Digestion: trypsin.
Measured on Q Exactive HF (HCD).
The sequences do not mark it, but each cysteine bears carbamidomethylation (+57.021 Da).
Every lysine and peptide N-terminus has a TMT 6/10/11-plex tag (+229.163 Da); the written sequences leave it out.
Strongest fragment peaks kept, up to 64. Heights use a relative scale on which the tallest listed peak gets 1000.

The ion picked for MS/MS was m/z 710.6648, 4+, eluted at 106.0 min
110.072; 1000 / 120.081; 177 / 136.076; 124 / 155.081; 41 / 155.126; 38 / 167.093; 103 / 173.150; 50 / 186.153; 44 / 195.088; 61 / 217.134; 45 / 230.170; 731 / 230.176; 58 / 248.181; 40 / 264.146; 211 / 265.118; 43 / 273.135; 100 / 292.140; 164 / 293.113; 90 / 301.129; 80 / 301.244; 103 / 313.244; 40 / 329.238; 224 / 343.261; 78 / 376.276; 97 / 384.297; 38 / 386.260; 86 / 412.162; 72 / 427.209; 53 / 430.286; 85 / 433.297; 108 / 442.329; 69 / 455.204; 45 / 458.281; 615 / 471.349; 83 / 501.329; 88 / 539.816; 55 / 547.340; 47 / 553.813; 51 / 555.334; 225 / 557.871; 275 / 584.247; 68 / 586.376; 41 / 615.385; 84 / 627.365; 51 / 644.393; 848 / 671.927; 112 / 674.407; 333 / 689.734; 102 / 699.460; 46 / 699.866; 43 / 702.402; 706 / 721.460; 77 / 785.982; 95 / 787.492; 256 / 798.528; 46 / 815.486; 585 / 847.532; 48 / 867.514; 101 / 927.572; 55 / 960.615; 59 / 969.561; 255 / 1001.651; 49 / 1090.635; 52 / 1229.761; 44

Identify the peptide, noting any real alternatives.
VEPFLPGHYEVLDLKPNGK (confident)

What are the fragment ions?
m/z 110.072: imm H
m/z 120.081: imm F
m/z 136.076: imm Y
m/z 155.081: internal PG
m/z 167.093: internal GH-CO
m/z 195.088: internal GH
m/z 230.170: cleaved tag
m/z 265.118: internal YE-CO
m/z 273.135: internal HY-CO
m/z 292.140: internal PGH
m/z 293.113: internal YE
m/z 301.129: internal HY
m/z 301.244: a(1)
m/z 329.238: b(1)
m/z 376.276: y(1)
m/z 430.286: a(2)
m/z 433.297: y(2)
m/z 455.204: internal PGHY
m/z 458.281: b(2)
m/z 471.349: internal LK
m/z 501.329: y(5)²⁺
m/z 547.340: y(3)
m/z 553.813: b(8)²⁺
m/z 555.334: b(3)
m/z 557.871: y(6)²⁺
m/z 584.247: internal PGHYE
m/z 586.376: internal DLK
m/z 615.385: y(7)²⁺
m/z 627.365: y(4)-NH3
m/z 644.393: y(4)
m/z 671.927: y(8)²⁺
m/z 674.407: a(4)
m/z 699.460: internal LDLK
m/z 699.866: b(10)²⁺
m/z 702.402: b(4)
m/z 721.460: y(9)²⁺
m/z 785.982: y(10)²⁺
m/z 787.492: a(5)
m/z 815.486: b(5)
m/z 867.514: y(11)²⁺
m/z 969.561: b(7)
m/z 1001.651: y(5)
m/z 1229.761: y(7)

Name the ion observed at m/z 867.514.
At m/z 867.514: y(11)²⁺, corresponding to the last 11 residues (YEVLDLKPNGK), charge 2+.

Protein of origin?
Asparagine synthetase [glutamine-hydrolyzing] (ASNS, P08243), residues 177 to 195.

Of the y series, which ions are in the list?
y1, y2, y3, y4, y5, y6, y7, y8, y9, y10 and y11.

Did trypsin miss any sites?
Count: 0.